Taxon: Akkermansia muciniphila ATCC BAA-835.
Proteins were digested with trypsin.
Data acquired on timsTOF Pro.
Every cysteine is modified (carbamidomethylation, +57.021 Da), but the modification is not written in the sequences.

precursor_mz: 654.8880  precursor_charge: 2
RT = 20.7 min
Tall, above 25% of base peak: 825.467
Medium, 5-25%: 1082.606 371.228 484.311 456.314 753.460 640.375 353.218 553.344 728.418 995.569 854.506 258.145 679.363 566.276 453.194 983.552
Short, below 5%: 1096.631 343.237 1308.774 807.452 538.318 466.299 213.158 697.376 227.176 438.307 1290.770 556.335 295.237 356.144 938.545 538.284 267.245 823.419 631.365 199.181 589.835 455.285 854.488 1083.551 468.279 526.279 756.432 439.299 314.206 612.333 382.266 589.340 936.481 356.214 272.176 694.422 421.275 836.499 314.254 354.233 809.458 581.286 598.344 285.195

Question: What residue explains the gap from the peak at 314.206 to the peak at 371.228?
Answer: Measured gap 57.022 versus residue mass 57.021: a match to glycine (G).

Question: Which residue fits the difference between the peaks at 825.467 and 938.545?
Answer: Between the peaks lies a gap of 113.078, matching leucine or isoleucine (L/I), for which the residue mass is 113.084.

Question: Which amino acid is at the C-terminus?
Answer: Lysine, written K.

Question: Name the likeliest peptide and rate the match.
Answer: LLSGLPPEEILK, probability 99%

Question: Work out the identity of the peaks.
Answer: 631.365: y_5+, 728.418: y_6+ +P, 825.467: y_7+ +P, 938.545: y_8+ +L, 995.569: y_9+ +G, 1082.606: y_10+ +S, 598.344: y_11++ +L, 227.176: b_2+ +LL, 314.206: b_3+ +S, 371.228: b_4+ +G, 484.311: b_5+ +L, 807.452: b_8+ +PPE, 589.340: y_11-H2O++, 589.835: y_11-NH3++, 353.218: b_4-H2O+, 466.299: b_5-H2O+, 199.181: a_2+, 456.314: a_5+, 1308.774: p+, 258.145: int. LSG, 356.144: int. PEE, 453.194: int. PPEE, 566.276: int. PPEEI, 679.363: int. PPEEIL
Further peaks fit a co-eluting peptide: VILETLSPLAPR (2+, m/z 654.89): 213.158: b_2+, 455.285: b_4+, 553.344: y_5+, 556.335: b_5+, 640.375: y_6+, 753.460: y_7+, 854.506: y_8+, 983.552: y_9+, 1096.631: y_10+